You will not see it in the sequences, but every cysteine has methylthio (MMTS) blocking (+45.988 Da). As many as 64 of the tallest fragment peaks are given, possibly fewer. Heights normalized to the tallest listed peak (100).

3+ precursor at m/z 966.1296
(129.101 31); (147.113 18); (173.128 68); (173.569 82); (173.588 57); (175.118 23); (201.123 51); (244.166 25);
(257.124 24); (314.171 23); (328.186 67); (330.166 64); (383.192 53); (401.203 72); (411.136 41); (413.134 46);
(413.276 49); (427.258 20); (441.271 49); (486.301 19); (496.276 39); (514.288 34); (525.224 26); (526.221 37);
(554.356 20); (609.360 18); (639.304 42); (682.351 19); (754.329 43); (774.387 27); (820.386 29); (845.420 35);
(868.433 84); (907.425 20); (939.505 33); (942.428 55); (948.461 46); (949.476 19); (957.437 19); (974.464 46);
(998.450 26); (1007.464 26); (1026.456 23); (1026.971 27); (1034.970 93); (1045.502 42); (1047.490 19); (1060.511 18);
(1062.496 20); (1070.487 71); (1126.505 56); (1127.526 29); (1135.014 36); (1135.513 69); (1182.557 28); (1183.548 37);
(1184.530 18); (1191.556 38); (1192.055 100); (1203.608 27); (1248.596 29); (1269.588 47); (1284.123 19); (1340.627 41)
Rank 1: SIEALLEAGQAQDTQASHAEANQQQTR at M+1 [90%]
Mods: none
Calculated monoisotopic mass: 2894.3755 Da
Intensity explained: 52%
Peak labels: 173.13 is a2, 175.12 is y1, 201.12 is b2, 257.12 is int(QQ), 314.17 is int(IEA), 330.17 is b3, 383.19 is b4-H2O, 401.20 is b4, 496.28 is b5-H2O, 514.29 is b5, 609.36 is b6-H2O, 774.39 is y6, 845.42 is y7, 942.43 is y17^2, 957.44 is y8-NH3, 974.46 is y8, 1026.46 is y19-NH3^2, 1034.97 is y19^2, 1045.50 is y9, 1070.49 is y20^2, 1126.51 is y21-NH3^2, 1135.01 is y21^2, 1135.51 is y21^2 isotope, 1182.56 is y10, 1191.56 is y22^2, 1192.06 is y22^2 isotope, 1269.59 is y11, 1340.63 is y12

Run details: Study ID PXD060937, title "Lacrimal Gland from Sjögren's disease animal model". The sample was obtained from Mus musculus. Sample conditions: material: lacrimal gland; strain: BALB/c; health: healthy control; time: 38 weeks of age; extract: urea lysate, S-Trap tryptic digest. Digested with trypsin. The measurements used Orbitrap Fusion ETD as the mass spectrometer and HCD for fragmentation.